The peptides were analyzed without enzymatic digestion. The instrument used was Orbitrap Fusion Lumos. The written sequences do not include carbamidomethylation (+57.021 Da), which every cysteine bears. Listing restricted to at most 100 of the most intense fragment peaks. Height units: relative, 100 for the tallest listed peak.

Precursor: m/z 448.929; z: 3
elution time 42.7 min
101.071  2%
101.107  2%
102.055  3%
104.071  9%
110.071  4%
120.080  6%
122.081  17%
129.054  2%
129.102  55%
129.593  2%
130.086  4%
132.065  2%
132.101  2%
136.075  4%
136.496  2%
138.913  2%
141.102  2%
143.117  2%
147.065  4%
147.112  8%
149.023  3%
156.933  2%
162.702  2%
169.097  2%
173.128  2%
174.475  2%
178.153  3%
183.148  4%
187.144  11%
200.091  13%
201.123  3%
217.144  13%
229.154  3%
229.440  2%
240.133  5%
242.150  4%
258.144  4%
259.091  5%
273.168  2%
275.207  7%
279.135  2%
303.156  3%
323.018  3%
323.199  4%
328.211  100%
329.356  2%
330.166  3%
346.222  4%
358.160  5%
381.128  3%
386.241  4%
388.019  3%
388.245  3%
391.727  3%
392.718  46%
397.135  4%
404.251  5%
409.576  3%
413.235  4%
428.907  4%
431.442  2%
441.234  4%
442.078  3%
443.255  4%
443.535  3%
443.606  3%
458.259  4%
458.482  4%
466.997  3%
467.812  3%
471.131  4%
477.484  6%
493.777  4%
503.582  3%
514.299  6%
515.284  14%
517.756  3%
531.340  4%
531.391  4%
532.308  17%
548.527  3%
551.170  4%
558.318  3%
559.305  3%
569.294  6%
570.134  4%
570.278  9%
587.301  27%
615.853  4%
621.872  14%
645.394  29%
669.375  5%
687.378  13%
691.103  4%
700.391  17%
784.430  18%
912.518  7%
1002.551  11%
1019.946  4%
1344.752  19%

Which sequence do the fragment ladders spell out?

Precursor m/z = 448.929, charge = 3+, neutral mass = 1343.765 Da.

From a start of water plus a proton (19.018), the y ions read from the C-terminal end:
y1 147.112: +128.094 = K
y2 275.207: +128.095 = K
y3 404.251: +129.044 = E
y4 532.308: +128.057 = Q
y5 645.394: +113.086 = L/I
y 1002.551: +357.157 = a gap (residues unknown)
The whole peptide (MH+) lies 342.22 above the last y ion, matching a gap (residues unknown)

b ions in order from the N-terminus, measured from a proton (1.007):
b 458.259: +457.252 = a gap (residues unknown)
b 587.301: +129.042 = E
b 700.391: +113.090 = L/I

From b 458.259, y 1002.551 and the neutral mass: 115.03 = D

Together the steps give [gap 342.22]DELLQEKK, with each open stretch written as its mass. Each L may be isoleucine.

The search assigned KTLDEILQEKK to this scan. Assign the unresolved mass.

- KTL: calculated 342.227, observed 342.22
Calculated mass 1343.766 Da; observed 1343.765 Da.

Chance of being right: 0.99
Annotated peaks: 101.071 imm(Q) | 101.107 a1 | 102.055 imm(E) | 129.102 y1-H2O | 129.593 y2-NH3²⁺ | 130.086 y1-NH3 | 147.112 y1 | 258.144 y4-NH3²⁺ | 275.207 y2 | 323.199 y5²⁺ | 330.166 TLD internal | 358.160 LDE internal | 386.241 y3-H2O | 404.251 y3 | 441.234 b4-NH3 | 443.255 precursor-NH3³⁺ | 458.259 b4 | 514.299 y4-H2O | 515.284 y4-NH3 | 532.308 y4 | 558.318 y9²⁺ | 559.305 a5 | 569.294 b5-H2O | 570.278 b5-NH3 | 587.301 b5 | 645.394 y5 | 700.391 b6 | 1002.551 y8